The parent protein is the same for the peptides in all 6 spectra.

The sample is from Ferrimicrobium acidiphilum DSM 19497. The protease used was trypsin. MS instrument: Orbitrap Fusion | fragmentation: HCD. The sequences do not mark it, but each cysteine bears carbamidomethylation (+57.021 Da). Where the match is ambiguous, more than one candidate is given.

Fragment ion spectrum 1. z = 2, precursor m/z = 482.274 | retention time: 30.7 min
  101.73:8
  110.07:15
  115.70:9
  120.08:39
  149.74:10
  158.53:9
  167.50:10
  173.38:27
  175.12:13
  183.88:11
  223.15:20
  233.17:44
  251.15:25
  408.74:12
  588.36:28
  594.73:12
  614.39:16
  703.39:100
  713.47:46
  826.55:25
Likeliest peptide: FIDWVKR (firm)
Ions assigned: 175.12 = y1 | 588.36 = y4 | 703.39 = y5 | 408.74 = y6++ | 233.17 = a2 | 120.08 = Imm-F

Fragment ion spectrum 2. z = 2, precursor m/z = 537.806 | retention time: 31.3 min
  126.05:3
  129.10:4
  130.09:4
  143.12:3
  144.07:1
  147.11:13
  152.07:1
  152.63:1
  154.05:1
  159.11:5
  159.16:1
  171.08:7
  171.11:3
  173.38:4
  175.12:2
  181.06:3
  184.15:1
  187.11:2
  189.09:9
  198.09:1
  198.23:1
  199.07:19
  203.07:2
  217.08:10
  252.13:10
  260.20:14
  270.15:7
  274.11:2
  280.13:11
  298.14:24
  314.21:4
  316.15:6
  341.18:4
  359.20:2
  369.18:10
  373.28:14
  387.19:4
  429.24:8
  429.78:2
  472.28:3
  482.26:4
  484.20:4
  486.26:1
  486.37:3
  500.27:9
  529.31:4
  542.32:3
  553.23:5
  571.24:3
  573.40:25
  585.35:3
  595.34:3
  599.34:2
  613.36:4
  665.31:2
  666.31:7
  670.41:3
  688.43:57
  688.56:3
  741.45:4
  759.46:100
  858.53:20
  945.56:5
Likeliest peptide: ESVADSILIK (firm)
Ions assigned: 147.11 = y1 | 260.20 = y2 | 373.28 = y3 | 486.37 = y4 | 573.40 = y5 | 688.43 = y6 | 759.46 = y7 | 858.53 = y8 | 945.56 = y9 | 217.08 = b2 | 316.15 = b3 | 387.19 = b4 | 129.10 = y1-H2O | 130.09 = y1-NH3 | 670.41 = y6-H2O | 741.45 = y7-H2O | 199.07 = b2-H2O | 298.14 = b3-H2O | 369.18 = b4-H2O | 484.20 = b5-H2O | 571.24 = b6-H2O | 189.09 = a2 | 359.20 = a4 | 143.12 = int VA-CO | 159.11 = int SV-CO | 171.11 = int VA | 187.11 = int SV | 203.07 = int DS | 314.21 = int SIL | 429.24 = int DSIL

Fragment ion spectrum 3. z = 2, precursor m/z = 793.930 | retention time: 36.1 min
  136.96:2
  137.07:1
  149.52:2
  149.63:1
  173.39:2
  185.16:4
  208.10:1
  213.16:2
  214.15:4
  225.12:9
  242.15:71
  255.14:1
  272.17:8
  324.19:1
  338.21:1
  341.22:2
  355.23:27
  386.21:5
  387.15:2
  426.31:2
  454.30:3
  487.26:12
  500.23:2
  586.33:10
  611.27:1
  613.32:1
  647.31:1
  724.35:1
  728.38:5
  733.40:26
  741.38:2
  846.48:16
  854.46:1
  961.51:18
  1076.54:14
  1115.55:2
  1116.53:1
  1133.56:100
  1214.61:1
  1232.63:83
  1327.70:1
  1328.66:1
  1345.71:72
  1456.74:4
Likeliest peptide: IQIVGDDIFVTNPR (firm)
Ions assigned: 272.17 = y2 | 386.21 = y3 | 487.26 = y4 | 586.33 = y5 | 733.40 = y6 | 846.48 = y7 | 961.51 = y8 | 1076.54 = y9 | 1133.56 = y10 | 1232.63 = y11 | 1345.71 = y12 | 242.15 = b2 | 355.23 = b3 | 454.30 = b4 | 741.38 = b7 | 854.46 = b8 | 255.14 = y2-NH3 | 1115.55 = y10-H2O | 1116.53 = y10-NH3 | 1214.61 = y11-H2O | 1327.70 = y12-H2O | 1456.74 = y13-NH3 | 728.38 = y13-H2O++ | 225.12 = b2-NH3 | 338.21 = b3-NH3 | 724.35 = b7-NH3 | 214.15 = a2 | 426.31 = a4 | 185.16 = int IV-CO | 213.16 = int IV | 341.22 = int QIV | 387.15 = int VGDD

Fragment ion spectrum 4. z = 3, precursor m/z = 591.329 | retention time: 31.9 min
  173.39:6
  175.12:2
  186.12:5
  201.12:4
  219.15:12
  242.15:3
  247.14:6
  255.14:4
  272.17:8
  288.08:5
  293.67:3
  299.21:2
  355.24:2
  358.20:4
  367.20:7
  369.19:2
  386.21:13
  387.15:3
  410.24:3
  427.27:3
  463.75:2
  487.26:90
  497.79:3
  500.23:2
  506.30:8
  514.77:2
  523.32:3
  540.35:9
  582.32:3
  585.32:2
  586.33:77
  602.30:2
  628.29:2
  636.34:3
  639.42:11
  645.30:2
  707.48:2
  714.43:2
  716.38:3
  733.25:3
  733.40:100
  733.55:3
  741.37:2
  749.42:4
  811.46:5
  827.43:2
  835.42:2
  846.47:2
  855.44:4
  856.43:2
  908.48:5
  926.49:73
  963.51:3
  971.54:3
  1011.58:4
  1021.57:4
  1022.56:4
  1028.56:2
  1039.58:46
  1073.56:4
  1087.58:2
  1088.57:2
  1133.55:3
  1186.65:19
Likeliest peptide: GKIQIVGDDIFVTNPR (firm)
Ions assigned: 175.12 = y1 | 272.17 = y2 | 386.21 = y3 | 487.26 = y4 | 586.33 = y5 | 293.67 = y5++ | 733.40 = y6 | 367.20 = y6++ | 846.47 = y7 | 1133.55 = y10 | 186.12 = b2 | 299.21 = b3 | 427.27 = b4 | 540.35 = b5 | 639.42 = b6 | 811.46 = b8 | 926.49 = b9 | 463.75 = b9++ | 1039.58 = b10 | 1186.65 = b11 | 255.14 = y2-NH3 | 369.19 = y3-NH3 | 716.38 = y6-NH3 | 358.20 = y6-H2O++ | 410.24 = b4-NH3 | 523.32 = b5-NH3 | 908.48 = b9-H2O | 1021.57 = b10-H2O | 1022.56 = b10-NH3 | 1011.58 = a10 | 585.32 = precursor-H2O+++ | 201.12 = int VT | 219.15 = int FV-CO | 242.15 = int IQ | 247.14 = int FV | 288.08 = int GDD | 355.24 = int IQI | 387.15 = int VGDD

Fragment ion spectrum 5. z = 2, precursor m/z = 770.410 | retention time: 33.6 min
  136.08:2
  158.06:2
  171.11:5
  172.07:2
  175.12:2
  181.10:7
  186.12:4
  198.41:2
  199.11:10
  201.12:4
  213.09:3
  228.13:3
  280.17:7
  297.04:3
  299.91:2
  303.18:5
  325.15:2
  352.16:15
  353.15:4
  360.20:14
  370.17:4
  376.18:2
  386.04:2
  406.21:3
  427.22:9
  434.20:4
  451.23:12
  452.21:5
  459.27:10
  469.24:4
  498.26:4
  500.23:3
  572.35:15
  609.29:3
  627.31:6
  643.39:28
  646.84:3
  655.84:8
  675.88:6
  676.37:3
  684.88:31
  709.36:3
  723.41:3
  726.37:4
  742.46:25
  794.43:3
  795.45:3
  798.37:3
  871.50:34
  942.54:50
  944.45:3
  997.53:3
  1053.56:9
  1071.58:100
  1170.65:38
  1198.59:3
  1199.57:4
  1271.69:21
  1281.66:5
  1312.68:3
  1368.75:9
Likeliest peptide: GNPTVEAEVALVGGAR (firm)
Ions assigned: 175.12 = y1 | 303.18 = y3 | 360.20 = y4 | 459.27 = y5 | 572.35 = y6 | 643.39 = y7 | 742.46 = y8 | 871.50 = y9 | 942.54 = y10 | 1071.58 = y11 | 1170.65 = y12 | 1271.69 = y13 | 1368.75 = y14 | 684.88 = y14++ | 172.07 = b2 | 370.17 = b4 | 469.24 = b5 | 1053.56 = y11-H2O | 675.88 = y14-H2O++ | 676.37 = y14-NH3++ | 352.16 = b4-H2O | 353.15 = b4-NH3 | 451.23 = b5-H2O | 452.21 = b5-NH3 | 171.11 = int VA | 181.10 = int PT-H2O | 199.11 = int PT | 201.12 = int TV | 427.22 = int PTVE | 498.26 = int PTVEA

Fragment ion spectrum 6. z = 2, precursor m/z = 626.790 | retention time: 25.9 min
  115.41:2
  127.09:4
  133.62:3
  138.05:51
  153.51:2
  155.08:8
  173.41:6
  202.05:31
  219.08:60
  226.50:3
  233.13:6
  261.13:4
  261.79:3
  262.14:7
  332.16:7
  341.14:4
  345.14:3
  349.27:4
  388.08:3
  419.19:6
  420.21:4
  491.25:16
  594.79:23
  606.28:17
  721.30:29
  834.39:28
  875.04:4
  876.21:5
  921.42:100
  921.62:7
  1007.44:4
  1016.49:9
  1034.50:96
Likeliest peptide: AM(+15.99)ISLDDTQDK (firm)
Ions assigned: 262.14 = y2 | 491.25 = y4 | 606.28 = y5 | 721.30 = y6 | 834.39 = y7 | 921.42 = y8 | 1034.50 = y9 | 219.08 = b2 | 332.16 = b3 | 419.19 = b4 | 1016.49 = y9-H2O | 155.08 = b2-CH4SO | 594.79 = precursor-CH4SO++ | 345.14 = int DTQ

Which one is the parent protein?
Enolase (eno, A0A0D8FVC8).

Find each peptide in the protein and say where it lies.
GNPTVEAEVALVGGAR (21-36), AMISLDDTQDK (96-106), GKIQIVGDDIFVTNPR (308-323), IQIVGDDIFVTNPR (310-323), ESVADSILIK (331-340), FIDWVKR (420-426).

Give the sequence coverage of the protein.
14% of the protein: 60 of 428 residues.